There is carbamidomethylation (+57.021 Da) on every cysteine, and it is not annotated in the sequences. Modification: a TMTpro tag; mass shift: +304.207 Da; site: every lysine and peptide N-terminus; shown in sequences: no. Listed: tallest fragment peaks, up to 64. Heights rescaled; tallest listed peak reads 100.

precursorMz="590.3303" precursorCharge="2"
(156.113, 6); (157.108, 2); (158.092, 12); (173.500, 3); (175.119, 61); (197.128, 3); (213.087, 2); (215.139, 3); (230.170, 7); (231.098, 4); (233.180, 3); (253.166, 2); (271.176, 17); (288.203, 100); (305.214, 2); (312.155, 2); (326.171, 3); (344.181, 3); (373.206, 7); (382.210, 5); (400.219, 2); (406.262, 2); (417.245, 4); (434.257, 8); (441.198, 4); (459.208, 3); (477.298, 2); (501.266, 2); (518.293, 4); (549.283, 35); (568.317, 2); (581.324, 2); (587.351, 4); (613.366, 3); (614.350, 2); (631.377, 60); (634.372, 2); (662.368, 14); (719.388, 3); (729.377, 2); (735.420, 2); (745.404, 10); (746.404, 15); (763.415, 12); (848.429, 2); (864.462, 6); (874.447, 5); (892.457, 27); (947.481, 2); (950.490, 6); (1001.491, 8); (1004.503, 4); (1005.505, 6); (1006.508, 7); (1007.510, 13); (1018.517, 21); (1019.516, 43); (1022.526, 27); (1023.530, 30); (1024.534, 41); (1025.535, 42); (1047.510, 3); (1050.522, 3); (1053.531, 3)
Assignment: EDLTEIR
Estimated probability: 0.99
Mods: only the fixed ones
Elemental formula: C44[13C]7H87N11[15N]2O18
Intensity explained: 58%
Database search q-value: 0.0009
Ions assigned:
(156.113, 6) (unassigned); (157.108, 2) (y1-H2O); (158.092, 12) (y1-NH3); (173.500, 3) (unassigned); (175.119, 61) (y1); (197.128, 3) (internal LT-H2O); (213.087, 2) (internal TE-H2O); (215.139, 3) (internal LT); (230.170, 7) (unassigned); (231.098, 4) (internal TE); (233.180, 3) (unassigned); (253.166, 2) (unassigned); (271.176, 17) (y2-NH3); (288.203, 100) (y2); (305.214, 2) (tag ion); (312.155, 2) (unassigned); (326.171, 3) (internal LTE-H2O); (344.181, 3) (internal LTE); (373.206, 7) (unassigned); (382.210, 5) (unassigned); (400.219, 2) (y3-NH3); (406.262, 2) (a1); (417.245, 4) (y3); (434.257, 8) (b1); (441.198, 4) (unassigned); (459.208, 3) (internal DLTE); (477.298, 2) (unassigned); (501.266, 2) (y4-NH3); (518.293, 4) (y4); (549.283, 35) (b2); (568.317, 2) (unassigned); (581.324, 2) (precursor-H2O²⁺); (587.351, 4) (unassigned); (613.366, 3) (y5-H2O); (614.350, 2) (y5-NH3); (631.377, 60) (y5); (634.372, 2) (a3); (662.368, 14) (b3); (719.388, 3) (unassigned); (729.377, 2) (y6-NH3); (735.420, 2) (a4); (745.404, 10) (b4-H2O); (746.404, 15) (y6); (763.415, 12) (b4); (848.429, 2) (unassigned); (864.462, 6) (a5); (874.447, 5) (b5-H2O); (892.457, 27) (b5); (947.481, 2) (unassigned); (950.490, 6) (unassigned); (1001.491, 8) (unassigned); (1004.503, 4) (unassigned); (1005.505, 6) (unassigned); (1006.508, 7) (unassigned); (1007.510, 13) (unassigned); (1018.517, 21) (unassigned); (1019.516, 43) (unassigned); (1022.526, 27) (unassigned); (1023.530, 30) (unassigned); (1024.534, 41) (unassigned); (1025.535, 42) (unassigned); (1047.510, 3) (unassigned); (1050.522, 3) (unassigned); (1053.531, 3) (unassigned)

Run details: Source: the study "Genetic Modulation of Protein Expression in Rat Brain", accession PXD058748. The specimen is from Rattus norvegicus. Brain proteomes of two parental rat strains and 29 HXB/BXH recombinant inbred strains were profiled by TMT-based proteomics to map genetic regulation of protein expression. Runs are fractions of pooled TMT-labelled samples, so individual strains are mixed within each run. The sample: material: whole brain. The protease used was trypsin. Mass spectrometer Orbitrap Fusion, fragmentation HCD.